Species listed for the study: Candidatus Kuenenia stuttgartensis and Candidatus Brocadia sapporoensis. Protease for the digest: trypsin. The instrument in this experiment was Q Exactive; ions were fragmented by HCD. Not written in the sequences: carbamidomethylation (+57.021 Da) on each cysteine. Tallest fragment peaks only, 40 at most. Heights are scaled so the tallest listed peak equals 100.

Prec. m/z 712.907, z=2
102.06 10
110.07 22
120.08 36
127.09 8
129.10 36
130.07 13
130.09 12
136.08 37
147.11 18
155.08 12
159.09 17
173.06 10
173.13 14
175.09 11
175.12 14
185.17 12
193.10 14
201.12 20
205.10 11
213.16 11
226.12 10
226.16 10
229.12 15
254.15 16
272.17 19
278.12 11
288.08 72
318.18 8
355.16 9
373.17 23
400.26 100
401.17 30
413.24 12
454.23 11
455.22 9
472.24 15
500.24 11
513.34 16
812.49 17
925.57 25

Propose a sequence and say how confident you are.
N[Deamidated]GDLVLVAELPGVK
Certainty: 0.98

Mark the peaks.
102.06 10 E immonium
110.07 22 none
120.08 36 none
127.09 8 none
129.10 36 y1-H2O
130.07 13 none
130.09 12 y1-NH3
136.08 37 none
147.11 18 y1
155.08 12 none
159.09 17 none
173.06 10 b2
173.13 14 none
175.09 11 none
175.12 14 none
185.17 12 none
193.10 14 none
201.12 20 none
205.10 11 none
213.16 11 none
226.12 10 none
226.16 10 none
229.12 15 none
254.15 16 int PGV
272.17 19 none
278.12 11 none
288.08 72 b3
318.18 8 none
355.16 9 none
373.17 23 a4
400.26 100 y4
401.17 30 b4
413.24 12 int LVAE
454.23 11 none
455.22 9 none
472.24 15 a5
500.24 11 b5
513.34 16 y5
812.49 17 y8
925.57 25 y9

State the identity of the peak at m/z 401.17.
The identity of the m/z 401.17 peak is b4: the first 4 residues (NGDL), charge 1+.

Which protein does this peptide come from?
Putative small heat shock protein (hsp21, Q1Q6Q1, Kuenenia stuttgartiensis), residues 47 to 60.

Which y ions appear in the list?
y1, y4, y5, y8 and y9.